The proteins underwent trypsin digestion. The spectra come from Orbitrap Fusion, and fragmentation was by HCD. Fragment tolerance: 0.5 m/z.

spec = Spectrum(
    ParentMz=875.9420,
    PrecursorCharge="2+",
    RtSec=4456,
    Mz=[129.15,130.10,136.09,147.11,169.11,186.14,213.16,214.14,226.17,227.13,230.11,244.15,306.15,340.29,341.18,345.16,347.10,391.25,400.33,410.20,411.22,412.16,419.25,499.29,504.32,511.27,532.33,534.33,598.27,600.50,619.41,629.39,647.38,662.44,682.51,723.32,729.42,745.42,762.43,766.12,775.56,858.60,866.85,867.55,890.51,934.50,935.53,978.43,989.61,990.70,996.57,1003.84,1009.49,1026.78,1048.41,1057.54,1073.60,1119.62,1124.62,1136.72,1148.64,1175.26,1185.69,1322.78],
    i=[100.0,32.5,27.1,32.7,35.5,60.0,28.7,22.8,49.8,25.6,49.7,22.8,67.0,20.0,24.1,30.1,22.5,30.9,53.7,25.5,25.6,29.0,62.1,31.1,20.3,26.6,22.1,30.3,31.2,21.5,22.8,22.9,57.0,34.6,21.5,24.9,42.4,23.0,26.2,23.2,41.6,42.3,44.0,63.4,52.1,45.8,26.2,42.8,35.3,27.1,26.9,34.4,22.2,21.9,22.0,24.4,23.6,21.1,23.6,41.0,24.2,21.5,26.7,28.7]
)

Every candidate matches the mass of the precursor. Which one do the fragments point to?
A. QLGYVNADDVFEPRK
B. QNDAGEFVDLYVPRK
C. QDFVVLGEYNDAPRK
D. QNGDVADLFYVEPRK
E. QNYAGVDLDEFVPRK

Option B. A count of matched b and y ions gives 4 for A, 10 for B, 4 for C, 3 for D and 7 for E.

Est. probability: 98%
Fragment ions: y1-H2O (129.15), y3 (400.33), y7 (890.51), b2-NH3 (226.17), parent-H2O^2 (866.85), y6 (775.56), y9 (1136.72), y8 (989.61), y5 (662.44), y1 (147.11), b6-NH3 (598.27), y4 (499.29), b4-NH3 (412.16), y11 (1322.78), y8 M+1 (990.70), imm(Y) (136.09), b7 (762.43), b4-H2O (411.22), b3-NH3 (341.18), y9-NH3 (1119.62), b3-H2O (340.29)